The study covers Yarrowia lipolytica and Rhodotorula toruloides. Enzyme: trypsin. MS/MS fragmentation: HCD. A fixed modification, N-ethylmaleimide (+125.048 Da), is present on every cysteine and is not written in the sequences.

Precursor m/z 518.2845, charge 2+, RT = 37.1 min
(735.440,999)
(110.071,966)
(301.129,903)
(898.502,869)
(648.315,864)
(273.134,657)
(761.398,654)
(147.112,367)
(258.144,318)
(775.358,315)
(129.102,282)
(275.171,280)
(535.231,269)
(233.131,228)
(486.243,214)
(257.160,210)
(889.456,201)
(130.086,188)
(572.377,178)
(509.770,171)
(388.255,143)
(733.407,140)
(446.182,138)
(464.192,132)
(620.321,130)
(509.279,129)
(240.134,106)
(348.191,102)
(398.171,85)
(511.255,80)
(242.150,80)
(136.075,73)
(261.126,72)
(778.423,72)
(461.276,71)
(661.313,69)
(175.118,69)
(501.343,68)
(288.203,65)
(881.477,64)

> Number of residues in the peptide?
Length: 8 residues.

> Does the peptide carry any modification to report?
No, nothing to report.

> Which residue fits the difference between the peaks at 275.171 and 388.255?
The peaks are 113.084 apart, matching leucine or isoleucine (L/I) with residue mass 113.084.

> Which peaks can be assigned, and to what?
Imm-H (110.07), y(1)-H2O (129.10), y(1)-NH3 (130.09), Imm-Y (136.08), y(1) (147.11), int LQ (242.15), y(2)-H2O (257.16), y(2)-NH3 (258.14), a(2) (273.13), y(2) (275.17), b(2) (301.13), int YAL (348.19), y(3) (388.26), int YYA (398.17), b(3)-H2O (446.18), int YALL (461.28), b(3) (464.19), y(4) (501.34), precursor-H2O^2 (509.28), precursor-NH3^2 (509.77), int YYAL (511.26), b(4) (535.23), y(5) (572.38), a(5) (620.32), b(5) (648.32), a(6) (733.41), y(6) (735.44), b(6) (761.40), y(7)-NH3 (881.48), b(7) (889.46), y(7) (898.50)

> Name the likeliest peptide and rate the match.
HYYALLQK
Confidence: 0.99
Alternative assignments: none